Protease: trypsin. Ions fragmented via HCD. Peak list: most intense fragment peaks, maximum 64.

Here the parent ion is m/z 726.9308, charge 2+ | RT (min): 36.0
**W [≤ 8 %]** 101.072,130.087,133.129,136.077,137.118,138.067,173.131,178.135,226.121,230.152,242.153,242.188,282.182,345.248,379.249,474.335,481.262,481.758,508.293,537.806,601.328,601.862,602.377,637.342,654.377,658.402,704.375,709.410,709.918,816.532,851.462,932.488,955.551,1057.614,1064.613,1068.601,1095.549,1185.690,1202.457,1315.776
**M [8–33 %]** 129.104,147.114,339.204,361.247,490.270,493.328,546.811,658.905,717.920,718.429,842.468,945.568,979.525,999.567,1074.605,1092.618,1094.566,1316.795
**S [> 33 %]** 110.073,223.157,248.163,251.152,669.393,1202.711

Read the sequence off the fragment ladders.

The uncharged mass of the precursor at m/z 726.9308 (2+) is 1451.847 Da.

The y ladder begins at 19.018 (water plus a proton) and is read from the C-terminus:
y1 147.114: +128.096 = K
y2 248.163: +101.049 = T
y3 361.247: +113.084 = L/I
y4 474.335: +113.088 = L/I
y(n) 816.532: +342.197 = a gap (could be R + W, in either order)
y(n) 945.568: +129.036 = E
y(n) 1074.605: +129.037 = E
y(n) 1202.711: +128.106 = K
y(n) 1315.776: +113.065 = L/I
Last y ion to MH+: 137.08 = H

Take a proton (1.007) as the start and read the b series from the N-terminus:
b2 251.152: +250.145 = a gap (could be H + L/I, in either order)
b3 379.249: +128.097 = K
b4 508.293: +129.044 = E
b5 637.342: +129.049 = E
b7 851.462: +214.120 = a gap (could be L/I + T, in either order)
b8 979.525: +128.063 = Q
b9 1092.618: +113.093 = L/I
From: last b ion; to: whole peptide (MH+ - H2O); difference: 342.23 = unidentified residues

Combined: HLKEE{214.120}QLLTK. These steps give only the mass of each gap. Each L may be isoleucine.

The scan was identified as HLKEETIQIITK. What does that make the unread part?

214.120 Da is TI, whose residues add up to 214.132.
Peptide mass: 1451.835 Da (calculated).

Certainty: confident, 99%
Fragment annotation: 101.072 is immonium Q, 110.073 is immonium H, 129.104 is y1-H2O, 130.087 is y1-NH3, 147.114 is y1, 223.157 is a2, 230.152 is y2-H2O, 242.153 is int. IQ, 242.188 is int. LK, 248.163 is y2, 251.152 is b2, 361.247 is y3, 379.249 is b3, 474.335 is y4, 481.262 is b8-H2O(2+), 481.758 is b8-NH3(2+), 490.270 is b8(2+), 508.293 is b4, 537.806 is y9(2+), 546.811 is b9(2+), 601.862 is y10(2+), 637.342 is b5, 658.402 is y11(2+), 717.920 is parent-H2O(2+), 718.429 is parent-NH3(2+), 816.532 is y7, 851.462 is b7, 945.568 is y8, 979.525 is b8, 1064.613 is a9, 1074.605 is y9, 1092.618 is b9, 1185.690 is y10-NH3, 1202.711 is y10, 1315.776 is y11